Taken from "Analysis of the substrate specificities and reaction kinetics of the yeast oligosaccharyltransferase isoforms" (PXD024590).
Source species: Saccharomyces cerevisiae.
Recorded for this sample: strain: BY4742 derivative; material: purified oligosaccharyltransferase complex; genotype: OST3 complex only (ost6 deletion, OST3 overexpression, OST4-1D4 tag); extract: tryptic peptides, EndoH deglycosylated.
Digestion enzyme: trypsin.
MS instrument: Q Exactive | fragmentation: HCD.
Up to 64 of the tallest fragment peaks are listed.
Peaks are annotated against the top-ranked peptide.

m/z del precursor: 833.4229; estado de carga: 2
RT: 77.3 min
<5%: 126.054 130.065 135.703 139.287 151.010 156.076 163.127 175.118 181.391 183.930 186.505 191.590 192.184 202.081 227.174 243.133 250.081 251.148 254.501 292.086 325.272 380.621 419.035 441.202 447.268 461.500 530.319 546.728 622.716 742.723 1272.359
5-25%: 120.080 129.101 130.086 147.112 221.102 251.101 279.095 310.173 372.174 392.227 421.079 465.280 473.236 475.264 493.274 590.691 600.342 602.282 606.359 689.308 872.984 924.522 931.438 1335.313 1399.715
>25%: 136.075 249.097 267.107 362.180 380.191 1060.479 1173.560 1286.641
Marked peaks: 147.11 (y1), 310.17 (y2), 473.24 (y3), 602.28 (y4), 689.31 (y5), 931.44 (y7), 1060.48 (y8), 1173.56 (y9), 1286.64 (y10), 1399.72 (y11), 267.11 (b2), 380.19 (b3), 493.27 (b4), 606.36 (b5), 129.10 (y1-H2O), 130.09 (y1-NH3), 249.10 (b2-H2O), 362.18 (b3-H2O), 475.26 (b4-H2O), 465.28 (a4), 227.17 (int. LI), 243.13 (int. IE), 251.15 (int. HL), 372.17 (int. IEE), 136.08 (Imm-Y)
Call: EHLIIEELSEYYK (0.99)
Modified residues: none
Intensity explained: 78%
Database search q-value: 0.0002
Measured neutral mass: 1664.831 Da
Order taken from the database: E1-H2, E7-L8